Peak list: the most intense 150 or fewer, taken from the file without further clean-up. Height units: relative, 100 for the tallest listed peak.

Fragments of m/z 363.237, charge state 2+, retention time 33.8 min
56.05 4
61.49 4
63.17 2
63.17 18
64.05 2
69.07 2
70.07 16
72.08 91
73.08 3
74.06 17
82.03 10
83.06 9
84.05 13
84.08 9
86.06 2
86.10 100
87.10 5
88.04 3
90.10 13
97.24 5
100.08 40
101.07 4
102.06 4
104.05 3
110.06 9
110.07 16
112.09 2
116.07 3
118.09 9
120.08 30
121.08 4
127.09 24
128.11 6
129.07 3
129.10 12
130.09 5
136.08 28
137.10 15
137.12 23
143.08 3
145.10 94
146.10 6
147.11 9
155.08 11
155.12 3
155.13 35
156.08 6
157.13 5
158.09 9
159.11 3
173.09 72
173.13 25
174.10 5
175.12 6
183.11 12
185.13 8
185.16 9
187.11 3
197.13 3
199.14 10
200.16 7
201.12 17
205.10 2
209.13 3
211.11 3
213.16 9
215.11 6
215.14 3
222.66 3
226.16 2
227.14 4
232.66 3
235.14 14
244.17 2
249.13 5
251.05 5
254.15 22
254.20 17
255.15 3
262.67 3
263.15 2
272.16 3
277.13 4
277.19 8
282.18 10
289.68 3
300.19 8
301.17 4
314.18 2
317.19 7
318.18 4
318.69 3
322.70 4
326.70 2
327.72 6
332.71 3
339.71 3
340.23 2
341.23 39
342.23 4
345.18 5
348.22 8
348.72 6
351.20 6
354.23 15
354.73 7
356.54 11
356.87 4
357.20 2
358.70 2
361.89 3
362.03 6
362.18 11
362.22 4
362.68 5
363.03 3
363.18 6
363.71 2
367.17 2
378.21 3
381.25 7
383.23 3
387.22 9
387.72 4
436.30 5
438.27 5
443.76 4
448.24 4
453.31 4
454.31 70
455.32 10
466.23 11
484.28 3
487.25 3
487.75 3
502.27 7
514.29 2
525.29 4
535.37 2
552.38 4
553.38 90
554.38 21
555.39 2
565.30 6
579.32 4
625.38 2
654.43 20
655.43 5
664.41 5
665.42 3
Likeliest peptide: ATVLSVK[+8.0142], probability 0.99
Mods: a heavy SILAC label on K7
Share of listed intensity explained: 57%
Cleavages seen: 6 of 6
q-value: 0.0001
Protein's organism: Drosophila melanogaster
Order not fixed by the main ion series: none
Marked peaks:
y1	155.13
y2	254.20
y3	341.23
y4	454.31
y5	553.38
y5(2+)	277.19
y6	654.43
y6(2+)	327.72
b2	173.09
b3	272.16
y1-18	137.12
y4-18	436.30
y5-18	535.37
b2-18	155.08
b3-18	254.15
a2	145.10
a3	244.17
precursor-18(2+)	354.23
SV-28 internal	159.11
TV-28 internal	173.13
TV-18 internal	183.11
VL-28 internal	185.16
SV internal	187.11
TV internal	201.12
VL internal	213.16
VLS-18 internal	282.18
VLS internal	300.19
imm. V	72.08
imm. T	74.06
imm. L/I	86.10
imm. V+i	73.08
imm. L/I+i	87.10
a2+i	146.10
b2+i	174.10
b3-18+i	255.15
y3+i	342.23
precursor-18(2+)+i	354.73
y4+i	455.32
y5+i	554.38
y5+2i	555.39
y6+i	655.43

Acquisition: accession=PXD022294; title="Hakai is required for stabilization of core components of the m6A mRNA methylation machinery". Organism(s): Drosophila melanogaster. Experimental condition: strain: S2R+; material: cells; silac mix: Hakai knockdown (heavy) vs lacZ control knockdown (light), forward. The proteins had been digested by trypsin. Acquisition details: instrument Q Exactive Plus, fragmentation HCD.